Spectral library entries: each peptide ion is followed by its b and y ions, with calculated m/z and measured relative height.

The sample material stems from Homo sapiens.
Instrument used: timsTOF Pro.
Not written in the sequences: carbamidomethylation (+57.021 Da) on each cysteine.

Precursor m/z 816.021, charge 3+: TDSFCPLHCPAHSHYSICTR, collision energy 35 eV
664.812=100% [y11^2+];
580.767=71% [y9^2+];
755.814=70% [b13^2+];
549.281=66% [y4];
918.425=64% [y15^2+];
813.357=61% [y13^2+];
611.213=58% [b5];
936.436=54% [y7];
824.343=49% [b14^2+];
905.875=46% [b15^2+];
304.114=45% [b3];
468.721=43% [y7^2+];
1625.706=43% [y13];
998.440=42% [y16^2+];
451.182=40% [b4];
643.768=40% [b11^2+];
512.237=39% [y8^2+];
799.377=37% [y6];
869.899=35% [y14^2+];
1023.468=34% [y8];
1115.491=33% [y18^2+];
217.082=32% [b2];
1488.647=32% [y12];
821.350=31% [b7];
1160.527=29% [y9];
744.827=29% [y12^2+];
616.285=27% [y10^2+];
1118.439=18% [b9];
1071.975=15% [y17^2+];
636.313=14% [y5];
958.409=13% [b8];
1328.616=13% [y11]

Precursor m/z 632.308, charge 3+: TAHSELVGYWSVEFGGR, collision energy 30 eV
565.273=100% [y5];
664.341=70% [y6];
751.373=65% [y7];
526.226=65% [b5];
795.400=61% [b8];
958.463=57% [b9];
937.453=56% [y8];
572.775=49% [b10^2+];
639.310=47% [b6];
469.230=34% [y8^2+];
289.162=32% [y3];
1157.537=30% [y10];
738.378=29% [b7];
397.183=27% [b4];
436.230=23% [y4];
1231.574=17% [b11];
1144.542=13% [b10]

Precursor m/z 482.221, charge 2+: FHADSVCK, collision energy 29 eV
356.172=100% [b3];
493.244=78% [y4];
406.212=70% [y3];
558.231=70% [b5];
657.299=57% [b6];
307.143=48% [y2];
816.367=45% [y7];
679.308=35% [y6];
285.135=31% [b2]

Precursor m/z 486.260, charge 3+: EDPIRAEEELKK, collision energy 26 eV
606.851=100% [y10^2+];
558.325=57% [y9^2+];
517.334=53% [y4];
275.208=48% [y2];
646.377=48% [y5];
664.364=48% [y11^2+];
501.783=44% [y8^2+];
388.292=40% [y3];
811.394=35% [b7];
846.457=34% [y7];
940.437=31% [b8];
1182.564=18% [b10]

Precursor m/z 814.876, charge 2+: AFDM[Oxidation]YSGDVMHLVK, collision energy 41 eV
841.460=100% [y7];
359.265=99% [y3];
481.175=88% [b4];
1148.577=87% [y10];
985.514=78% [y9];
644.238=69% [b5];
1482.639=67% [b13];
334.140=66% [b3];
496.324=66% [y4];
627.365=65% [y5];
1557.708=55% [y13];
246.181=54% [y2];
903.319=49% [b8];
1295.612=47% [y11];
726.433=39% [y6];
898.482=15% [y8]